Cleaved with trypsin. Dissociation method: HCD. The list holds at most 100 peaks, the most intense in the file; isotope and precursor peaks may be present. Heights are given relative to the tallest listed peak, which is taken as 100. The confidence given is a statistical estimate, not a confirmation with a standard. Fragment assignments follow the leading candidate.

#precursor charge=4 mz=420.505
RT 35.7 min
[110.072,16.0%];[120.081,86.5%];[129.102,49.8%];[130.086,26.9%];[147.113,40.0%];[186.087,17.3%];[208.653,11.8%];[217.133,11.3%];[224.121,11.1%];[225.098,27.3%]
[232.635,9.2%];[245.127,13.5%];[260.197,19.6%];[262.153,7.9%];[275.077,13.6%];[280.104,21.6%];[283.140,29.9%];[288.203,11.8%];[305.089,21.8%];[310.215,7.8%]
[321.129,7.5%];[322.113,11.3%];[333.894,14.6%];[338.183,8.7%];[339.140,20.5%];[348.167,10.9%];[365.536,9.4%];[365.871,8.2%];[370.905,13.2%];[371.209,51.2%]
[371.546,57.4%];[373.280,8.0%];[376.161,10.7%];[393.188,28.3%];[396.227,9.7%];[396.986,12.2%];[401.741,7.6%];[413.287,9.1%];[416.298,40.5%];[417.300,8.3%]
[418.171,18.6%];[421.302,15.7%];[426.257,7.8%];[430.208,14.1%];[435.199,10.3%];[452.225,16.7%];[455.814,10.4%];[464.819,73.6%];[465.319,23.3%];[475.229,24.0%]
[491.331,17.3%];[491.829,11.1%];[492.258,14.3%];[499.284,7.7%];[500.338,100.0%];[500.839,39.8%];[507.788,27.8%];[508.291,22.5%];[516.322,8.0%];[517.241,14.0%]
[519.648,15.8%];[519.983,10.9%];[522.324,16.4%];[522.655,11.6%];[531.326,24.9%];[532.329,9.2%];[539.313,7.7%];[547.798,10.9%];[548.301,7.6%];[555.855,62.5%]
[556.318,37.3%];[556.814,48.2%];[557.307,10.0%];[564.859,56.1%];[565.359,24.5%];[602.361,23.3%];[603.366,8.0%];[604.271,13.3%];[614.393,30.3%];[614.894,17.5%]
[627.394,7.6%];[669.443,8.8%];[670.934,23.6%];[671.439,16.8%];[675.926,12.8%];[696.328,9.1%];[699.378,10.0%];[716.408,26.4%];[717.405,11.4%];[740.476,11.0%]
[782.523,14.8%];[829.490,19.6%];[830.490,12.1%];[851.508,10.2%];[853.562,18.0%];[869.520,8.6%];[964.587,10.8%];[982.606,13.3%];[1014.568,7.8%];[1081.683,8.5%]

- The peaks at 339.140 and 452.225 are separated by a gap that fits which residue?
  The step is 113.085; leucine or isoleucine (L/I) has residue mass 113.084 and matches it.

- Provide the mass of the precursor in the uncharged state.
  M = (m/z − 1.00728) × 4 = 1677.991 Da.

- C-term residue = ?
  Lysine (K).

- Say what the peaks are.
  147.113  y1
260.197  y2
373.280  y3
464.819  y8 2+
310.215  y8 3+
500.338  y9 2+
333.894  y9 3+
564.859  y10 2+
614.393  y11 2+
670.934  y12 2+
522.324  y14 3+
339.140  b3
452.225  b4
129.102  y1-H2O
130.086  y1-NH3
455.814  y8-H2O 2+
491.331  y9-H2O 2+
555.855  y10-H2O 2+
321.129  b3-H2O
322.113  b3-NH3
435.199  b4-NH3
338.183  internal SHI
110.072  imm. H
465.319  y8 2+ M+1
491.829  y9-H2O 2+ M+1
500.839  y9 2+ M+1
522.655  y14 3+ M+1
565.359  y10 2+ M+1
614.894  y11 2+ M+1
671.439  y12 2+ M+1

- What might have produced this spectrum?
  #1 NSHIVEASIRAKLIK	0.99

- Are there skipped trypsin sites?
  Cleavage was missed after R10 and K12, for a total of 2.

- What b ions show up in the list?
  b3 and b4.

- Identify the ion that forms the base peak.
  What appears at m/z 500.338 is y9 2+, namely the last 9 residues (ASIRAKLIK), charge 2+.